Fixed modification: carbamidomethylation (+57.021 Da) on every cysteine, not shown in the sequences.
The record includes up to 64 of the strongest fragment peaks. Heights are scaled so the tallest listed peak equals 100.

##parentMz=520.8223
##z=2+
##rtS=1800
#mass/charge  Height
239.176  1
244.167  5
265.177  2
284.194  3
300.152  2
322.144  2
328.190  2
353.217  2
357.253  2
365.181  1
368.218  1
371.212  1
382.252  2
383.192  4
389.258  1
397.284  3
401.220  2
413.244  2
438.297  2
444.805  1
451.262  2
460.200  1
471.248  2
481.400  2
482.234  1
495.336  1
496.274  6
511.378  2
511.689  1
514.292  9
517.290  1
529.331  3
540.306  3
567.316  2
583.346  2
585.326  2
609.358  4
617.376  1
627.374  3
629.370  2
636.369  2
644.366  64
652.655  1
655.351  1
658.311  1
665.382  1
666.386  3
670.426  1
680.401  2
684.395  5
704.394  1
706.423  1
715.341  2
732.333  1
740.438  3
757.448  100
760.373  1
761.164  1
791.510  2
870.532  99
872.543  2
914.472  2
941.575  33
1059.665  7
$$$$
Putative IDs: {"VALLN(deam)ATLPK": "confident, 99%"}
Intensity explained: 75% | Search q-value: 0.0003 | Stretches of unproven order: P9-K10
Explained peaks: 244.167 y2 | 284.194 b3 | 357.253 y3 | 397.284 b4 | 413.244 int(ALLN(deam)) | 529.331 y5 | 583.346 b6 | 644.366 y6 | 666.386 b7-H2O | 684.395 b7 | 757.448 y7 | 870.532 y8 | 941.575 y9

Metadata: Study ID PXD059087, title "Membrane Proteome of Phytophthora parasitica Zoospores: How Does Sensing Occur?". In terms of species, the sample is from Phytophthora nicotianae. Experimental condition: material: zoospore flagella membrane fraction; time: zoospore stage; medium: V8 liquid medium, then 2% water agar for 7 days, zoospores released in water; extract: membrane-enriched (Mem-PER), SDS-PAGE gel band in-gel tryptic digest. The digesting enzyme was trypsin. Acquisition instrument: timsTOF Pro.